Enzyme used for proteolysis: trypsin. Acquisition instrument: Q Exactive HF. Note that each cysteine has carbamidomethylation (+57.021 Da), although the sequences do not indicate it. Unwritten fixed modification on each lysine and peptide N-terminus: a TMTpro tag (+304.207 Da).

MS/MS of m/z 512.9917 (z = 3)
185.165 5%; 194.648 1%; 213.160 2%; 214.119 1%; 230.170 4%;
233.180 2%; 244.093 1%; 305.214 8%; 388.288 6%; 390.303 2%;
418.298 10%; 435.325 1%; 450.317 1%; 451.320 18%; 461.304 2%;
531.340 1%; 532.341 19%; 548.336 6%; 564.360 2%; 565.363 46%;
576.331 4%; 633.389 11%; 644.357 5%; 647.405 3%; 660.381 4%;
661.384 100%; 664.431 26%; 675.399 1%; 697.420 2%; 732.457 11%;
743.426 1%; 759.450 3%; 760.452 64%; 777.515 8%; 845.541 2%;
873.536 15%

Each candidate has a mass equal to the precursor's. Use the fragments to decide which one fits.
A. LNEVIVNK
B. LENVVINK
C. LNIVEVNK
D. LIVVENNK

The answer is A, LNEVIVNK. b and y ions matched to peaks: 9 for A, 6 for B, 6 for C and 3 for D.

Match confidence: 99%
Explained peaks: {"internal-VI-CO": 185.165, "internal-VI": 213.160, "internal-VN": 214.119, "internal-NE": 244.093, "tag ion": 305.214, "a(1)": 390.303, "b(1)": 418.298, "y(1)": 451.320, "b(2)": 532.341, "y(2)-NH3": 548.336, "y(2)": 565.363, "a(3)": 633.389, "b(3)-NH3": 644.357, "y(3)-NH3": 647.405, "b(3)": 661.384, "y(3)": 664.431, "a(4)": 732.457, "b(4)-NH3": 743.426, "b(4)": 760.452, "y(4)": 777.515, "a(5)": 845.541, "b(5)": 873.536}